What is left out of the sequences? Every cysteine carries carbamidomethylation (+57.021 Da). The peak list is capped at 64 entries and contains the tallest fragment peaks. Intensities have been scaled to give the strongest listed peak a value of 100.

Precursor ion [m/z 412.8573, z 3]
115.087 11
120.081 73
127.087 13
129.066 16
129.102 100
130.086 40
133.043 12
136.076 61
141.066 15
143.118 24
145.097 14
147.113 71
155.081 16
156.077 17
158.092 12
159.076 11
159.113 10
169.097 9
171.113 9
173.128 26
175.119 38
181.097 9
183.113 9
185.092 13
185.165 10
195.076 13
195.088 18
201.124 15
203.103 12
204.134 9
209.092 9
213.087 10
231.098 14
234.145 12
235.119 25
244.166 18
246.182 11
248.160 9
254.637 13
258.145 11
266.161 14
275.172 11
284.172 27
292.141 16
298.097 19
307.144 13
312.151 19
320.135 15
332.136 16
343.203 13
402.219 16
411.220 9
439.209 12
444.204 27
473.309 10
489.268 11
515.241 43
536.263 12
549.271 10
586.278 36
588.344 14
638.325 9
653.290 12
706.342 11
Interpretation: DPHGPFAACHK (99%)
Modifications: only the fixed ones | Molecular formula: C54H77N17O15S | Calculated monoisotopic mass: 1235.5506 Da | Share of listed intensity explained: 43% | Bond coverage: 6 of 10 | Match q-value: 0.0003 | Neutral mass: 1235.550 Da
What each peak is: {"F immonium": 120.081, "y(1)-H2O": 129.102, "y(1)-NH3": 130.086, "C(cam) immonium": 133.043, "y(1)": 147.113, "a(2)": 185.092, "b(2)-H2O": 195.076, "b(2)": 213.087, "y(2)-H2O": 266.161, "y(2)": 284.172, "int(PHG)": 292.141, "b(3)-H2O": 332.136, "int(HGPF)": 439.209, "y(3)": 444.204, "y(4)": 515.241, "int(PHGPF)": 536.263, "y(5)": 586.278}

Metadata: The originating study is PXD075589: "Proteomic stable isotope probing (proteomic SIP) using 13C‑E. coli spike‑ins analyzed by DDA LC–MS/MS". The sample: organism: mouse gut microbiome with Escherichia coli spike-in; material: feces peptides spiked with E. coli peptides; treatment: 13C-labeled E. coli peptide spike-in; dose: 2 atom% 13C. Enzymatic digestion was performed using trypsin. Instrument: Orbitrap Fusion; fragmentation: HCD.